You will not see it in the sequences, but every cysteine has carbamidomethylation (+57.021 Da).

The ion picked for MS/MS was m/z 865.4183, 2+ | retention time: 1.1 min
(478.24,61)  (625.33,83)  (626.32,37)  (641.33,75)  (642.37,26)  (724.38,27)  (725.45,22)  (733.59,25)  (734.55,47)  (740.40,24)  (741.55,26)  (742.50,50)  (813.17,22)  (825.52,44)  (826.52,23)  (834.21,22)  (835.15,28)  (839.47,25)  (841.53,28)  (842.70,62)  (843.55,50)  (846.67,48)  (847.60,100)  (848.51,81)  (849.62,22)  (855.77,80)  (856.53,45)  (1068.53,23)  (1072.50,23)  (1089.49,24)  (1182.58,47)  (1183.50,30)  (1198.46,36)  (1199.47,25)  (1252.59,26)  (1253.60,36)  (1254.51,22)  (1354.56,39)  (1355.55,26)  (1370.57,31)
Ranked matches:
1. FVITANDQTVYSESR, probability 99%
Matched intensity: 29%; Backbone bonds with an ion: 7 of 14; Precursor neutral mass: 1728.822 Da
Peak identities: 478.24 y(4); 641.33 y(5); 642.37 y(5) 13C; 733.59 y(13)-H2O²⁺; 740.40 y(6); 742.50 y(13)²⁺; 841.53 y(7); 1072.50 b(10)-NH3; 1089.49 b(10); 1198.46 y(10); 1199.47 y(10) 13C; 1252.59 b(11); 1370.57 y(12)

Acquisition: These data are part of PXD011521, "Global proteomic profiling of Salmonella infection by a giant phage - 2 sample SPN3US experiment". The study profiles the proteome of Salmonella enterica serovar Typhimurium cells infected with the giant phage SPN3US. It compares them with an uninfected culture at 20 minutes post infection. Each sample's gel lane was cut into six slices that were analysed separately. The sample was digested using trypsin. For these measurements the instrument was LTQ Orbitrap Velos. MS2 resolution: low (0.5 m/z tolerance).